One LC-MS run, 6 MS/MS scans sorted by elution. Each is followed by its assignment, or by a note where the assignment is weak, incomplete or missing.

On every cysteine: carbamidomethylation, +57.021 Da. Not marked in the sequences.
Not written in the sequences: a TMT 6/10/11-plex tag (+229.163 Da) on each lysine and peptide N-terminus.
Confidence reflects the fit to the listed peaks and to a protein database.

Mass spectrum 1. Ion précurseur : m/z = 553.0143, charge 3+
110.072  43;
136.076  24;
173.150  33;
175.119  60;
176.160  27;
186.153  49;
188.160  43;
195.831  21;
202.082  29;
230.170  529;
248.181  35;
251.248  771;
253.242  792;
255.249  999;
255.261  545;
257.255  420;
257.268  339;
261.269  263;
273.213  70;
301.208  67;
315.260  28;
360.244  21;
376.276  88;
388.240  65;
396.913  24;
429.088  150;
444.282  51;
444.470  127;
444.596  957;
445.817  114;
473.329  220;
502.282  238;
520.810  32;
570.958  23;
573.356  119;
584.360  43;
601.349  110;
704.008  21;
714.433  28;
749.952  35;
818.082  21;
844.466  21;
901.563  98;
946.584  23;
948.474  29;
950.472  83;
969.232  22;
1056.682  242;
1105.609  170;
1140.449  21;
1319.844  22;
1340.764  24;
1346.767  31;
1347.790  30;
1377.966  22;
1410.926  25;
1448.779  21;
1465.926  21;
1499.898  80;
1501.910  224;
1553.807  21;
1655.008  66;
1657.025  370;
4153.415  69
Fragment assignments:
  230.170 tag ion
  273.213 a1
  301.208 b1
  360.244 a2
  376.276 y1
  388.240 b2
  473.329 y2
  502.282 b3
  573.356 a4
  601.349 b4
  1056.682 y5
  1657.025 precursor
Peptide matches:
* ASNVPEKPK, probability 90%
Formula: C66[13C]12H132N15[15N]3O20
Theoretical neutral mass: 1656.0179 Da
Explained intensity: 23%
Bond coverage: 6 of 8
Residues the ladder does not order: P5-K7

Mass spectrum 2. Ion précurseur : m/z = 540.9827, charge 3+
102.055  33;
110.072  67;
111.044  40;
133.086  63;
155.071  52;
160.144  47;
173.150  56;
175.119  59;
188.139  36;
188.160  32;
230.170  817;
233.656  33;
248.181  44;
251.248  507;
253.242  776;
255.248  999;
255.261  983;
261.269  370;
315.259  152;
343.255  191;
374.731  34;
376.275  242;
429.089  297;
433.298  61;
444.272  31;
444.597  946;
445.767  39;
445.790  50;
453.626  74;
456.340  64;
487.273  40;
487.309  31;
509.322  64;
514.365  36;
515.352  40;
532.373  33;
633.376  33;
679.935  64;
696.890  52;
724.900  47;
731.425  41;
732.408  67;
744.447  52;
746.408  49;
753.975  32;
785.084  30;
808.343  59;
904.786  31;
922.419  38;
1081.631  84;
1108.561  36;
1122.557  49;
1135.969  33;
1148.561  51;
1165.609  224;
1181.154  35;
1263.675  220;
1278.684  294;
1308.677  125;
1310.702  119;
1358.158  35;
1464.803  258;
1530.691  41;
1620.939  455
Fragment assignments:
  102.055 imm. E
  230.170 tag ion
  315.259 a1
  343.255 b1
  374.731 y4^2
  376.275 y1
  456.340 b2
  514.365 y2-18
  515.352 y2-17
  532.373 y2
  731.425 y4-17
  744.447 b6
  1148.561 y9-17
  1165.609 y9
  1278.684 y10
  1620.939 precursor
Peptide matches:
* LIGSSGESERK, probability 90%
Formula: C63[13C]8H123N17[15N]2O23
Theoretical neutral mass: 1619.9248 Da
Explained intensity: 27%
Bond coverage: 6 of 10
Source protein: Arachidonate 15-lipoxygenase B-like (A0A3Q2GQK1)
Residues the ladder does not order: G3-G6, S8-E9

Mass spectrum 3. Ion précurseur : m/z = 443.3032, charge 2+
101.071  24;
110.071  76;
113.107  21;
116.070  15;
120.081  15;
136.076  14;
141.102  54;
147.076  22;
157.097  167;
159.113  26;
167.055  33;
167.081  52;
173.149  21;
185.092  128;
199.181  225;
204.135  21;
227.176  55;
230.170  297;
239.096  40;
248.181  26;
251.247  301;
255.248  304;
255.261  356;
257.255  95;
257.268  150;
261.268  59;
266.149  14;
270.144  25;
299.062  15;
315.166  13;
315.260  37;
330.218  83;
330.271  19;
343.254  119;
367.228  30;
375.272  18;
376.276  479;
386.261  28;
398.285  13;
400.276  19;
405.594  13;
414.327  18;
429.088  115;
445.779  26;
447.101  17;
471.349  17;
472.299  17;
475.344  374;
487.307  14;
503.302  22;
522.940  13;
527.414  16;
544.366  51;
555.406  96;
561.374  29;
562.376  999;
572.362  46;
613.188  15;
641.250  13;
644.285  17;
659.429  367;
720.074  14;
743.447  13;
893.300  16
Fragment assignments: none made
Peptide matches: unassigned

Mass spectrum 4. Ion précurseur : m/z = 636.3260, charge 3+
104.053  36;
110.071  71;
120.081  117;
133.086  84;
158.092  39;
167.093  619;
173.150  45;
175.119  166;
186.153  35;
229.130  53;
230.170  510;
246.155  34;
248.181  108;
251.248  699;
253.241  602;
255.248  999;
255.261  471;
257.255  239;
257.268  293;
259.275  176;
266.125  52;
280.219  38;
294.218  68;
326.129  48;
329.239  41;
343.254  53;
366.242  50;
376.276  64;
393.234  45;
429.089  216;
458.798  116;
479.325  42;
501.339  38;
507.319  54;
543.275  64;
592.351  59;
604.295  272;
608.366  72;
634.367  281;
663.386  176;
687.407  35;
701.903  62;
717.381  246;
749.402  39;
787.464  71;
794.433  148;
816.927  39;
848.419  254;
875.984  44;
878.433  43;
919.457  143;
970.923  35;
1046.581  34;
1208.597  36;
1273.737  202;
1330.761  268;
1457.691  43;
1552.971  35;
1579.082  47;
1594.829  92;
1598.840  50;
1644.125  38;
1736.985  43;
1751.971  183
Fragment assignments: none made
Peptide matches: unassigned

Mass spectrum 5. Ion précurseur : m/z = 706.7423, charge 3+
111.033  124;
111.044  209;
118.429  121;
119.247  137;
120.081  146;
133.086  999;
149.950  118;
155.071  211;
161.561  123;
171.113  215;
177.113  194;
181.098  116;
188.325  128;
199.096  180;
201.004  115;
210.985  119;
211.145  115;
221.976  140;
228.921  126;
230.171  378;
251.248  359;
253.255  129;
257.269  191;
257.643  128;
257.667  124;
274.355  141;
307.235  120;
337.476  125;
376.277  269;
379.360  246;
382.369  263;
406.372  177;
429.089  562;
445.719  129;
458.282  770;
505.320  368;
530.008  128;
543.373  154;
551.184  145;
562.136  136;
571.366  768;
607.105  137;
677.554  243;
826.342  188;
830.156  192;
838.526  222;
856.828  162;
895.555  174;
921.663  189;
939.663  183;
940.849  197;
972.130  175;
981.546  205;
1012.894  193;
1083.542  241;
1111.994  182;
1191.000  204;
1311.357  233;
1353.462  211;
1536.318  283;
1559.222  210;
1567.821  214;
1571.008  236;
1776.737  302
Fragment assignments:
  120.081 imm. F
  230.171 tag ion
  376.277 y1
  458.282 b2
  505.320 y2
  543.373 a3
  571.366 b3
  838.526 b6
  981.546 y6
Peptide matches:
* LDLPLGTPTFESIEK, probability 75%

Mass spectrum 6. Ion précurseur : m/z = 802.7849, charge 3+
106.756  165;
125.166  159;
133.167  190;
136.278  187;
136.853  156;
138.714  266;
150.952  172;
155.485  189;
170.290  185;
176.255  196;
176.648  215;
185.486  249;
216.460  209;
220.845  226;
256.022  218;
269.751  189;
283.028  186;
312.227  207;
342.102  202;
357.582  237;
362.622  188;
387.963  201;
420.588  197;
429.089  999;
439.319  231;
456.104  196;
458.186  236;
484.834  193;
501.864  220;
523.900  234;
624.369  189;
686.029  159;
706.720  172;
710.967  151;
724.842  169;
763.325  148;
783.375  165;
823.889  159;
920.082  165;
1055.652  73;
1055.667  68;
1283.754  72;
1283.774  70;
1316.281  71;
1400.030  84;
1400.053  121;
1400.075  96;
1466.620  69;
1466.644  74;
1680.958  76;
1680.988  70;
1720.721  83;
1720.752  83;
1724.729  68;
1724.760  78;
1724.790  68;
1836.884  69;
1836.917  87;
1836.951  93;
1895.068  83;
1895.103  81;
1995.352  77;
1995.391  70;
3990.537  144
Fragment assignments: none made
Peptide matches: unassigned

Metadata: The sample comes from Cyprinodon variegatus. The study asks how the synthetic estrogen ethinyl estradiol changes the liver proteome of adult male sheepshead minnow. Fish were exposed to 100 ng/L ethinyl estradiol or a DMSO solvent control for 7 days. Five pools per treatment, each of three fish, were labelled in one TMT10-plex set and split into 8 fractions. Liver proteins extracted in urea/thiourea/CHAPS by sonication, acetone precipitated, trypsin digested, TMT10-plex labelled, pooled, high-pH reversed-phase fractionated into 8 fractions; nanoLC (EASY-nLC) ESI-MS/MS on LTQ Orbitrap Elite. Recorded for this sample: run type: fraction series; material: liver; sex: male; TMT mix: 5 ethinyl estradiol 100 ng/L pools and 5 solvent control (DMSO) pools; time: 7 days exposure. Digestion enzyme: trypsin. MS/MS acquired on LTQ Orbitrap Elite.